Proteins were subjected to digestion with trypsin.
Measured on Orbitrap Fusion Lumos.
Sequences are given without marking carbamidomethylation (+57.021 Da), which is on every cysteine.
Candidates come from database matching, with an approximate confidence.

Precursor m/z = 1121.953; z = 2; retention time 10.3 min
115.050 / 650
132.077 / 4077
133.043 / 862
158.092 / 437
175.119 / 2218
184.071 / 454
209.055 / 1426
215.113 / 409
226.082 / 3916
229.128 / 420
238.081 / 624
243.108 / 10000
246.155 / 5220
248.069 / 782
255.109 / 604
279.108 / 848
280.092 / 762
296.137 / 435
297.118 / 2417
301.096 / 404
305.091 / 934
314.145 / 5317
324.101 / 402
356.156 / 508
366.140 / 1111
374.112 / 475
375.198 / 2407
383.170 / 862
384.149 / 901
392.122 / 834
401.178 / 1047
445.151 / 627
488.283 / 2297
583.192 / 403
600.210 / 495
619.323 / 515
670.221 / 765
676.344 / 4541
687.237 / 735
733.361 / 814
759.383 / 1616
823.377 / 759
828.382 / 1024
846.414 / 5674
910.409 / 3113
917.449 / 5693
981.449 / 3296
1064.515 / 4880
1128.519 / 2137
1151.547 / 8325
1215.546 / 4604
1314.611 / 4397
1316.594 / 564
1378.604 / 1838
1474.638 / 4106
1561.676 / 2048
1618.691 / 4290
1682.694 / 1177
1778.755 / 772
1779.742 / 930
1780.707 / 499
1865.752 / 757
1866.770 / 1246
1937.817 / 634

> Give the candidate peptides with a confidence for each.
NQASCGSCYSFASM[+15.9949]GMLEAR
Estimated probability: 99%

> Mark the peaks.
ion	m/z
y1	175.119
y2	246.155
y3	375.198
y4	488.283
y5	619.323
y6	676.344
y7	823.377
y8	910.409
y9	981.449
y10	1128.519
y11	1215.546
y12	1378.604
y15	1682.694
b2	243.108
b3	314.145
b4	401.178
y1-NH3	158.092
y2-NH3	229.128
y7-CH4SO	759.383
y8-CH4SO	846.414
y9-CH4SO	917.449
y10-CH4SO	1064.515
y11-CH4SO	1151.547
y12-CH4SO	1314.611
y13-CH4SO	1474.638
y14-CH4SO	1561.676
y15-CH4SO	1618.691
y17-CH4SO	1865.752
b2-NH3	226.082
b3-H2O	296.137
b3-NH3	297.118
b4-H2O	383.170
b4-NH3	384.149
a2	215.113
SC internal	248.069
SCG internal	305.091
CY internal	324.101
SCGS internal	392.122
C(cam) immonium	133.043
y17-CH4SO M+1	1866.770

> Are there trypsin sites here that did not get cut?
Missed sites: 0.

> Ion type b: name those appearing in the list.
b2, b3 and b4.

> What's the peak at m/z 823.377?
m/z 823.377 = y7; the last 7 residues (MGMLEAR), charge 1+.

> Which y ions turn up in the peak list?
y1, y2, y3, y4, y5, y6, y7, y8, y9, y10, y11, y12 and y15.